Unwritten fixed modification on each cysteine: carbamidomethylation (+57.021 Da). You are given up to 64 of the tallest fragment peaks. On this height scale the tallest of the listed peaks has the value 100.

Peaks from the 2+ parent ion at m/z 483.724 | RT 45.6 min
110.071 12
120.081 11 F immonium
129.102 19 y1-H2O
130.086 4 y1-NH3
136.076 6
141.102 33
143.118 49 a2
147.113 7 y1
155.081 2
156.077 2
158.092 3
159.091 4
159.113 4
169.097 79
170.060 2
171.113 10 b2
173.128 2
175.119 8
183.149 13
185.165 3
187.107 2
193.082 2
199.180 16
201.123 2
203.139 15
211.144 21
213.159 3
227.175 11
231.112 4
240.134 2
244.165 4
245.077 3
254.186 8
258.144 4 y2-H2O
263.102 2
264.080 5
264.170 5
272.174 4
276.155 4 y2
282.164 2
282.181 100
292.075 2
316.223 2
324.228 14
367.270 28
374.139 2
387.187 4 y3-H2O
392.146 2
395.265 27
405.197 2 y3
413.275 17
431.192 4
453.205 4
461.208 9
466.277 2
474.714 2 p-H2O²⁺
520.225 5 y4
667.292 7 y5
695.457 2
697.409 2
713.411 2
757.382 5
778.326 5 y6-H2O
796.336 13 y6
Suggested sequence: GIEFDEEK
Confidence: 0.95
Close rivals: none close
Modifications: none
Matched intensity: 22%
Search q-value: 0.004
Precursor neutral mass: 965.433 Da
Termini: one end was not made by the enzyme

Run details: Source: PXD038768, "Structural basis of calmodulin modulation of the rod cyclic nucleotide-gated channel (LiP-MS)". The material is from Bos taurus. For digestion, trypsin was used. The peptide ions were fragmented by HCD; the mass spectrometer was Orbitrap Exploris 480.